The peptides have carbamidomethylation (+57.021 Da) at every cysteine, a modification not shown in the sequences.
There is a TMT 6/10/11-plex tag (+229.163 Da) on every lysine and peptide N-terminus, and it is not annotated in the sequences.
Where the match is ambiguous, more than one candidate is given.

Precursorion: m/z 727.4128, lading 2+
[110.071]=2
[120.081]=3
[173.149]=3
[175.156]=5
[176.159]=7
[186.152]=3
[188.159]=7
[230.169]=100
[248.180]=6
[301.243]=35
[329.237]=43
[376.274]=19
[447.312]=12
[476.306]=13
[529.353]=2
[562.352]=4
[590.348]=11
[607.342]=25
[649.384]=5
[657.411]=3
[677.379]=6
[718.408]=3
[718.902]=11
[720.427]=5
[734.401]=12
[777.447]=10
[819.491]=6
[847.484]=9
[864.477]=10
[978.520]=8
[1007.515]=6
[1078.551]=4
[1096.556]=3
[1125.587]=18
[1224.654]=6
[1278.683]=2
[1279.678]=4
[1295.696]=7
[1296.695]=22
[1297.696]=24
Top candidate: VFNSGICAK, 99%
Formula: C59[13C]8H110N14[15N]2O17S | Explained intensity: 78% | Cleavages seen: 8 of 8 | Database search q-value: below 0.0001 | Residues the ladder does not order: none
Assignments:
230.169 → tag ion
329.237 → b1
301.243 → a1
607.342 → y3
376.274 → y1
1125.587 → y8
476.306 → b2
734.401 → b5
447.312 → y2
590.348 → b3
718.902 → prec-NH3++
777.447 → y5
864.477 → y6
847.484 → b6
978.520 → y7
677.379 → b4
819.491 → a6
1007.515 → b7
649.384 → a4
720.427 → y4
1078.551 → b8
562.352 → a3
120.081 → immonium F
718.408 → prec-H2O++

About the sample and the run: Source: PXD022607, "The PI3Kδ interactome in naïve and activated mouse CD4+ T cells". Derived from Mus musculus. Sample conditions: material: CD4+ T cell blasts; extract: streptavidin affinity purification; mixed: p110δ-AviTag vs control pull-down, unstimulated vs TCR-stimulated. Cleavage enzyme: trypsin. MS/MS on Q Exactive Plus, fragmentation by HCD.